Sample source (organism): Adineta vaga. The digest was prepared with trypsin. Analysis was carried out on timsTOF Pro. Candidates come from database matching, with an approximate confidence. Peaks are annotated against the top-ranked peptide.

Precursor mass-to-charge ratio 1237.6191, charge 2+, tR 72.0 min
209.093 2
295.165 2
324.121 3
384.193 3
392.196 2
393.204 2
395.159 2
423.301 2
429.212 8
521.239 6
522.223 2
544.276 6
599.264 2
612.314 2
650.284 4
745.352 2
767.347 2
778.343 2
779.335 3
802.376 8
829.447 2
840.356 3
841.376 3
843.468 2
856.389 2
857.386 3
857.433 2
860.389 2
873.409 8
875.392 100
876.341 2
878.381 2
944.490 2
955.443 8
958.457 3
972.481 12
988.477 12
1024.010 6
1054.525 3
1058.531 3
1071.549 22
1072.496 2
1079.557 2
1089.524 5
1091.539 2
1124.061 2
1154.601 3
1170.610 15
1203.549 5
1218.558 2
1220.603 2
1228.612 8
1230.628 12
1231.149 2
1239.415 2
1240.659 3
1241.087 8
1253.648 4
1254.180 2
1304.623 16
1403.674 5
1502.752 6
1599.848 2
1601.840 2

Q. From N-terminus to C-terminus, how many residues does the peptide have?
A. 22 residues.

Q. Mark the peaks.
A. 392.196 = y3 | 521.239 = y4 | 650.284 = y5 | 778.343 = y6 | 875.392 = y7 | 988.477 = y8 | 1089.524 = y9 | 1203.549 = y10 | 1304.623 = y11 | 1403.674 = y12 | 1502.752 = y13 | 1601.840 = y14 | 1124.061 = y20++ | 429.212 = b4 | 802.376 = b7 | 873.409 = b8 | 972.481 = b9 | 1071.549 = b10 | 1170.610 = b11 | 1599.848 = b15 | 857.386 = y7-H2O | 1072.496 = y9-NH3 | 1058.531 = y19-NH3++ | 856.389 = b8-NH3 | 955.443 = b9-NH3 | 1054.525 = b10-NH3 | 1253.648 = b12-H2O | 944.490 = a9 | 1228.612 = prec-H2O++ | 544.276 = int(PFEAV)

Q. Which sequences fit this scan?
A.
1. INNSPFEAVVVTNTIPQEENMK	very strong, 99%